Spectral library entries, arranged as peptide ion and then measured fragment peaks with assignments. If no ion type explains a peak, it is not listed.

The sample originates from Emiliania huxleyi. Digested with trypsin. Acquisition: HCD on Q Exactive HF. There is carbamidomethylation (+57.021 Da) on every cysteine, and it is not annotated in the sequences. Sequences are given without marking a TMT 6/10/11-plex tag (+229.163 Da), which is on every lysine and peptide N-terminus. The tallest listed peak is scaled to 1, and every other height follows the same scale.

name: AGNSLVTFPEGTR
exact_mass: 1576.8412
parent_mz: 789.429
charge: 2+
m_z: [120.081,158.093,175.119,230.171,273.213,301.208,333.188,358.229,472.272,531.310,559.284,559.305,644.394,672.387,771.451,854.495,872.503]
rel_int: [0.052,0.039,0.122,1.000,0.107,0.130,0.083,0.043,0.056,0.035,0.027,0.074,0.037,0.054,0.037,0.020,0.042]
annotation: ["F immonium","y1-NH3","y1","whole tag","a1","b1","y3","b2","b3","a4","y5","b4","a5","b5","b6","b7-H2O","b7"]
How sure: 99%

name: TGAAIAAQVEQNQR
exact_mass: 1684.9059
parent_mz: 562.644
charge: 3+
m_z: [101.072,115.087,143.082,158.093,175.119,200.103,230.171,286.151,303.178,388.239,400.194,417.221,431.282,459.277,502.319,528.253,530.314,545.280,615.404,643.398,656.311,674.322,714.435,773.390,785.474,884.423]
rel_int: [0.058,0.077,0.076,0.050,0.211,0.113,0.540,0.048,0.040,0.058,0.042,0.089,0.074,0.344,0.104,0.045,1.000,0.139,0.069,0.578,0.041,0.197,0.221,0.114,0.036,0.037]
annotation: ["Q immonium","internal-AA-CO","internal-AA","y1-NH3","y1","internal-AQ","whole tag","y2-NH3","y2","b2","y3-NH3","y3","a3","b3","a4","y4-NH3","b4","y4","a5","b5","y5-H2O","y5","b6","y6","b7","y7-NH3"]
How sure: 98%

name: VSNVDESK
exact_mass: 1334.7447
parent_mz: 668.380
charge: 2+
m_z: [230.170,301.244,329.239,376.276,416.271,463.308,502.319,530.314,574.340,592.351,601.389,629.383,707.378,744.410,873.452,960.484,1007.521]
rel_int: [1.000,0.105,0.092,0.113,0.032,0.066,0.016,0.057,0.055,0.078,0.021,0.025,0.030,0.043,0.025,0.041,0.036]
annotation: ["whole tag","a1","b1","y1","b2","y2","a3","b3","y3-H2O","y3","a4","b4","y4","b5","b6","b7","y7"]
How sure: 99%